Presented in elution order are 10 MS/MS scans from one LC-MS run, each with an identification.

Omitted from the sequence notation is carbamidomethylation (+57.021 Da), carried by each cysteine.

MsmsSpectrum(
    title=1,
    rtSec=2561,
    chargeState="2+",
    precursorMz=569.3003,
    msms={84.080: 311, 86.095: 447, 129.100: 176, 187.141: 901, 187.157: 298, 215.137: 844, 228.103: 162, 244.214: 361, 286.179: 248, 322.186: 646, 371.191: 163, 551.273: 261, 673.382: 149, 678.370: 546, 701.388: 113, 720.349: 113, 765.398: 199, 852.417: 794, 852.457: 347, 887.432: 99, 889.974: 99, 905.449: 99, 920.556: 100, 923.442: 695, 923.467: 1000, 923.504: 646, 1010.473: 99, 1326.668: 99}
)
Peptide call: TLASSGIADFR
Certainty: confident
Chemical formula: C49H80N14O17
Ions assigned:
86.095: imm L/I
187.141: a2
215.137: b2
286.179: b3
322.186: y2
678.370: y6
701.388: b8
765.398: y7
852.417: y8
905.449: y9-H2O
923.467: y9

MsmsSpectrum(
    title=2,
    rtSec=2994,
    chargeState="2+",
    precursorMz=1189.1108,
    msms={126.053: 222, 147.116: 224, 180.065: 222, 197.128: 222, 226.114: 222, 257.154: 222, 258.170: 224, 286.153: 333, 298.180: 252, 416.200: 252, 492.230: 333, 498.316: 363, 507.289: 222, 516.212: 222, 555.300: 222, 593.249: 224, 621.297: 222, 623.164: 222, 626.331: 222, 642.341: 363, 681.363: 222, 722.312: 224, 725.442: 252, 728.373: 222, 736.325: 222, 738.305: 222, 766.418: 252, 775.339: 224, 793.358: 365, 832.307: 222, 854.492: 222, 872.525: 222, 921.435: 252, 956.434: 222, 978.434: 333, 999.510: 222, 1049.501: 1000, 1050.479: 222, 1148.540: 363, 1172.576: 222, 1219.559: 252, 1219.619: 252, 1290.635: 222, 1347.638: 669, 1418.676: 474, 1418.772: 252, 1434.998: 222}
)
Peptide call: FGVSATPTVVAGAAVAGGATAESEEK
Certainty: probable
Chemical formula: C102H165N27O38
Ions assigned:
286.153: b3-H2O
492.230: y4
775.339: y7-H2O
793.358: y7
978.434: y10
1148.540: y12
1347.638: y15
1418.676: y16

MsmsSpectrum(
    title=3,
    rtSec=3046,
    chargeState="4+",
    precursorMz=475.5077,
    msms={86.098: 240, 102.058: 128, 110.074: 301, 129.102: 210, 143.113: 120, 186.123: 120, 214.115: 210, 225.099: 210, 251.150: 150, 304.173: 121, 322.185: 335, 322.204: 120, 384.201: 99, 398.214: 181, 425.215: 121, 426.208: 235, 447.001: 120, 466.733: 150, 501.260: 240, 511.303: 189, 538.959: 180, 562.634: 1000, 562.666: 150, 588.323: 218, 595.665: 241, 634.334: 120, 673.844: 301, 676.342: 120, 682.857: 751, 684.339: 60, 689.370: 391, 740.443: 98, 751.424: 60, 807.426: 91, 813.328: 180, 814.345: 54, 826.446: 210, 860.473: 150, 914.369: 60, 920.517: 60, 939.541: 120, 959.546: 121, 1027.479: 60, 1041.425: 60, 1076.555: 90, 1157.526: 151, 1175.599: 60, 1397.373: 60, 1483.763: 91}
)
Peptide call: GGVALHPGDGVIHTWLNR
Certainty: confident
Chemical formula: C85H131N27O23
Ions assigned:
86.098: imm L/I
110.074: imm H
186.123: a3
214.115: b3
251.150: int LH
322.185: int ALH
501.260: y13+++
538.959: y14+++
562.634: y15+++
588.323: y4
595.665: y16+++
634.334: y11++
673.844: y12-H2O++
682.857: y12++
689.370: b8
826.446: y6
1483.763: y13-H2O

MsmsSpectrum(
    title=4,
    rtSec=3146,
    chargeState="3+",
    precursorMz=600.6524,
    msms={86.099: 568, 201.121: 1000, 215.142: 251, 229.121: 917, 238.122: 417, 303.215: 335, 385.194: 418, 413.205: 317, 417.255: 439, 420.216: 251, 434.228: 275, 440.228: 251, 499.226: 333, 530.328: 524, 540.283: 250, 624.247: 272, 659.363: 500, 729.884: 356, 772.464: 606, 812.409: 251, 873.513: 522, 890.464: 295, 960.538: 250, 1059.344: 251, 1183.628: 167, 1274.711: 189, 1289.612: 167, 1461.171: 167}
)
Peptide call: DILPSAENSTLELNGVK
Certainty: probable
Chemical formula: C77H130N20O29
Ions assigned:
86.099: imm L/I
201.121: a2
215.142: int TL
229.121: b2
417.255: y4
530.328: y5
729.884: y14++
772.464: y7
873.513: y8
960.538: y9

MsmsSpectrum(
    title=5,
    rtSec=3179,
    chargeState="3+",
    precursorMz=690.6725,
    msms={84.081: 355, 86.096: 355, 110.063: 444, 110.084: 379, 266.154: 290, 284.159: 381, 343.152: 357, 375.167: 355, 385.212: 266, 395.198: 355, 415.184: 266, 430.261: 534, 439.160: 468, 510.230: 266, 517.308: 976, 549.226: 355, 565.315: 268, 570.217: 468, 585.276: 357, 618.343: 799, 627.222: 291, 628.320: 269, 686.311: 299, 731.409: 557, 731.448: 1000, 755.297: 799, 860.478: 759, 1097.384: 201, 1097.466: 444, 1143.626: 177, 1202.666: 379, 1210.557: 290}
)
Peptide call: M[Oxidation]QYMGQLNDLEITSPVSK
Certainty: probable
Competing matches: MQYM[Oxidation]GQLNDLEITSPVSK - unlikely
The doubt is over which residue is modified.
Chemical formula: C88H144N22O31S2
Ions assigned for the first candidate:
84.081: imm K-NH3
86.096: imm L/I
284.159: int SPV
375.167: b3-CH4SO
430.261: y4
439.160: b3
517.308: y5
618.343: y6
627.222: b5
755.297: b6
860.478: y8

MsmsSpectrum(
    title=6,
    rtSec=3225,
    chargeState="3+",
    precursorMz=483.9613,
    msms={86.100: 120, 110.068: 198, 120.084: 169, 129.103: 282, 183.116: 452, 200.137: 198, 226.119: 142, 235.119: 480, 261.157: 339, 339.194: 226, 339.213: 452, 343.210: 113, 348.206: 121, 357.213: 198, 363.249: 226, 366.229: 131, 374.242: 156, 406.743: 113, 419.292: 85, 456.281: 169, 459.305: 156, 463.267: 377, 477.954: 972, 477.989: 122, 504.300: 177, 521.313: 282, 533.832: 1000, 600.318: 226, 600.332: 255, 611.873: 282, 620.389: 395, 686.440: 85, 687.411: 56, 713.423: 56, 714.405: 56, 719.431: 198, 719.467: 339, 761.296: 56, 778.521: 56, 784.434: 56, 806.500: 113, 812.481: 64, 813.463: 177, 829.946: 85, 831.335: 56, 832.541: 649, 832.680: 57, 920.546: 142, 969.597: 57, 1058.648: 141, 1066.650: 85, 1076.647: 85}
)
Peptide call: QVGVPHIVVFLNK
Certainty: confident
Chemical formula: C69H112N18O16
Ions assigned:
86.100: imm L/I
120.084: imm F
129.103: y1-H2O
200.137: a2
235.119: int PH
261.157: y2
348.206: int PHI
357.213: y3-NH3
374.242: y3
406.743: b8-H2O++
456.281: b9-H2O++
463.267: b5-H2O
477.954: prec-H2O+++
521.313: y4
533.832: y9++
600.318: b6-H2O
611.873: y11++
620.389: y5
713.423: b7-H2O
714.405: b7-NH3
812.481: b8-H2O
813.463: b8-NH3
832.541: y7
969.597: y8
1066.650: y9
1076.647: b10

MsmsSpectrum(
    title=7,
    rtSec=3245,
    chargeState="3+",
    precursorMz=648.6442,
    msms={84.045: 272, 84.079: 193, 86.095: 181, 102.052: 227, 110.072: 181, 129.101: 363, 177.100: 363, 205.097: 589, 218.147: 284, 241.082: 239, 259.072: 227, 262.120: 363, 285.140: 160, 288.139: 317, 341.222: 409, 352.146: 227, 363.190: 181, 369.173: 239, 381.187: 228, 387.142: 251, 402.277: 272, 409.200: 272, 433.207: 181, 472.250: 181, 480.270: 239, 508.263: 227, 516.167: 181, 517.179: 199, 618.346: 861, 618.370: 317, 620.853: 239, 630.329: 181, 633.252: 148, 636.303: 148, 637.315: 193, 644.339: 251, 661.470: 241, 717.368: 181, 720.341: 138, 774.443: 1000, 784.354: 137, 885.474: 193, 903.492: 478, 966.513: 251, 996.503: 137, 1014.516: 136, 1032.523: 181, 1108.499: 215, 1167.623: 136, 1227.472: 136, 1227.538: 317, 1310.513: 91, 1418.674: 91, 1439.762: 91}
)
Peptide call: GFGFVEM[Oxidation]QEEGVSEAIAK
Certainty: confident
Chemical formula: C85H130N20O30S
Ions assigned:
84.045: imm E-H2O
86.095: imm L/I
177.100: a2
205.097: b2
218.147: y2
262.120: b3
402.277: y4
508.263: b5
618.346: y6
720.341: b7-CH4SO
774.443: y8
885.474: y9-H2O
903.492: y9
1014.516: y10-H2O
1032.523: y10
1418.674: y13-H2O

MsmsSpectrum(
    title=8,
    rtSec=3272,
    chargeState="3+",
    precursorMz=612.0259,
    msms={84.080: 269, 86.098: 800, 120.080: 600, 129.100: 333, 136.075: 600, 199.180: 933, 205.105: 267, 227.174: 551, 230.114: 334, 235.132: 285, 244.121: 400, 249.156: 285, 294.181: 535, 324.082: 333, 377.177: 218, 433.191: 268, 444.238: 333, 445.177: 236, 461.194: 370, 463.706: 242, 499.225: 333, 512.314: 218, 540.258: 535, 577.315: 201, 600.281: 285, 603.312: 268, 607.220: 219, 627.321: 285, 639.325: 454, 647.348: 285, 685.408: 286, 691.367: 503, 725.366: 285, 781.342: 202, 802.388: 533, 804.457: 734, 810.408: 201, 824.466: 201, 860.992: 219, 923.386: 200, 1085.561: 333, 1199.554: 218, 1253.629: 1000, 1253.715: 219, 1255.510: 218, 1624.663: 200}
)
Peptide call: ILLLKPAFQYSDNIAK
Certainty: probable
Chemical formula: C87H140N20O23
Ions assigned:
84.080: imm K-NH3
86.098: imm L/I
120.080: imm F
136.075: imm Y
199.180: a2
227.174: b2
627.321: y11++
647.348: y6
691.367: y12++
804.457: y14++
810.408: y7
860.992: y15++
1253.629: y11

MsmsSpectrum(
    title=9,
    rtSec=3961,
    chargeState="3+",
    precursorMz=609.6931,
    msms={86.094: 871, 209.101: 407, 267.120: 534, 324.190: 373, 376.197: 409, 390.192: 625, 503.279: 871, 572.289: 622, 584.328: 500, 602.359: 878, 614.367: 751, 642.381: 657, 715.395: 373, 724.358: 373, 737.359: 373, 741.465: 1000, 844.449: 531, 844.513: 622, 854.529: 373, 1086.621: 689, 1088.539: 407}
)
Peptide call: TGKIEIVLEELVIENK
Certainty: probable
Chemical formula: C82H143N19O27
Ions assigned:
86.094: imm L/I
390.192: y3
503.279: y4
584.328: y10-H2O++
602.359: y5
642.381: b6
741.465: b7
854.529: b8
1086.621: y9

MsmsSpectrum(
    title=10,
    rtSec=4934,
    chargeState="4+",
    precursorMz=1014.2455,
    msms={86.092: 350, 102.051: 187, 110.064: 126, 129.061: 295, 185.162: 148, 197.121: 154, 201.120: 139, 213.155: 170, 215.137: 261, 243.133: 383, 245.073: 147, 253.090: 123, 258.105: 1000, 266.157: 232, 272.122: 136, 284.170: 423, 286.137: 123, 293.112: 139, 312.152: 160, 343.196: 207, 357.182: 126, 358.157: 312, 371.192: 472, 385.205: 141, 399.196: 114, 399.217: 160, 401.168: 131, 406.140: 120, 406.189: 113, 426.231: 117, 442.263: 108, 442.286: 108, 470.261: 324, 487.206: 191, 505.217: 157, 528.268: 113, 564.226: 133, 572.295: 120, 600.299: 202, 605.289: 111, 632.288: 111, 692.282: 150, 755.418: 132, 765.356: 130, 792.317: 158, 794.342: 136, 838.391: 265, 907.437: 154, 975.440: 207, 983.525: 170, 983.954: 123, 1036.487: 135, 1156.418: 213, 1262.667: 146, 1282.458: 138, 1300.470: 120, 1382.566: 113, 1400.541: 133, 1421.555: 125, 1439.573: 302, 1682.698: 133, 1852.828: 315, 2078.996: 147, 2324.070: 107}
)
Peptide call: GAEIVLDGVEYMVLELEDILGIVGSGSCCHTNSHDHK
Certainty: probable
Chemical formula: C172H273N47O60S3
Ions assigned:
258.105: b3
272.122: int DGV
284.170: y2
312.152: y5++
343.196: a4
371.192: b4
399.196: y3
401.168: int DGVE
442.263: a5
470.261: b5
487.206: int ELED
605.289: y5-H2O
792.317: y14++
838.391: y7
975.440: y8
1421.555: y12-H2O
1439.573: y12
1682.698: y15

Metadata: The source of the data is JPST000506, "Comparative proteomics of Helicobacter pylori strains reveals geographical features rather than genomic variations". Recorded for this sample: organism: Helicobacter pylori. Protease used: trypsin.